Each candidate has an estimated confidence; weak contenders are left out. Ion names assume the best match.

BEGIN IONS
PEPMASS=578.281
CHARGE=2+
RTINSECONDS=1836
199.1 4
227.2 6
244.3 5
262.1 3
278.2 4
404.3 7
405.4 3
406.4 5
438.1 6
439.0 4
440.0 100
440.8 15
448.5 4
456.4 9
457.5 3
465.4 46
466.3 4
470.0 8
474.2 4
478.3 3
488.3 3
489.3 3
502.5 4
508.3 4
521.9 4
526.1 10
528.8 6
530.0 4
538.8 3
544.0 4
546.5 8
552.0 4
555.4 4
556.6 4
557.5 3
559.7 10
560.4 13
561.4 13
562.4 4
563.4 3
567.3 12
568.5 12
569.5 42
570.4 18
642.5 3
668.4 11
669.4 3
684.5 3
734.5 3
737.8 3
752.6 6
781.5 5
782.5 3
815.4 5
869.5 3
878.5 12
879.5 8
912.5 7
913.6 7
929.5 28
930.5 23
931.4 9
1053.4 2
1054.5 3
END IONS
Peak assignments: y2 +PK = 244.3, y3 +C[Carbamidomethyl] = 404.3, y4 +Y = 567.3, y5 +T = 668.4, y6 +M[Oxidation] = 815.4, y7 +N = 929.5, y7²⁺ = 465.4, b4 = 488.3, b6 +TY = 752.6, y7-H2O²⁺ = 456.4, b6-H2O = 734.5, a2 = 199.1, prec-H2O²⁺ = 569.5, y5 13C = 669.4
Peptide candidates:
* LINM[Oxidation]TYC[Carbamidomethyl]PK	almost certain
Modifications: oxidation on M4 and carbamidomethylation on C7
Formula: C50H82N12O15S2
Bond coverage: 6 of 8
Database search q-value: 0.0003
Protein's organism: Mus musculus
Precursor neutral mass: 1154.547 Da
Order not shown by the fragments: P8-K9

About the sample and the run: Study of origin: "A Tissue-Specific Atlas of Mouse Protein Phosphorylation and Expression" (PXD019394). Sample: Mus musculus. Experimental condition: run type: fraction series; material: brain; extract: whole proteome, in-gel tryptic digest; fraction: 3. The protease here was trypsin. These are CID spectra acquired on LTQ Orbitrap. Fragment m/z values are accurate only to about 0.5.